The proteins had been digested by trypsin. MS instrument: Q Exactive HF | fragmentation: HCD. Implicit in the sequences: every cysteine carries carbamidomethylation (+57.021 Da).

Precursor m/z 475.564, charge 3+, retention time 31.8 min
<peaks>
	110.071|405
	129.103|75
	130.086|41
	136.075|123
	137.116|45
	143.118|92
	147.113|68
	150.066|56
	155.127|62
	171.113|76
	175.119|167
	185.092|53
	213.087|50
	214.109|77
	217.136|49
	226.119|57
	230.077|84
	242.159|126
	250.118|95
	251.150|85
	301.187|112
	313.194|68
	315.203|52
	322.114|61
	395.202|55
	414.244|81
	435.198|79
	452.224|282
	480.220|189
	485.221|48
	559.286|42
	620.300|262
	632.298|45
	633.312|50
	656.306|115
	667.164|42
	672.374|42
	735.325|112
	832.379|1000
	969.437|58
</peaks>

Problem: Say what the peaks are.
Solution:
immonium H: 110.071
a2: 143.118
b2: 171.113
y1: 175.119
internal PD-CO: 185.092
internal PD: 213.087
internal GGD: 230.077
internal LH: 251.150
y9 2+: 485.221
y6: 620.300
y13 2+: 656.306
y7: 735.325
y8: 832.379
y9: 969.437

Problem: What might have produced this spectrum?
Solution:
- LGGDLHPDATSGER [0.99]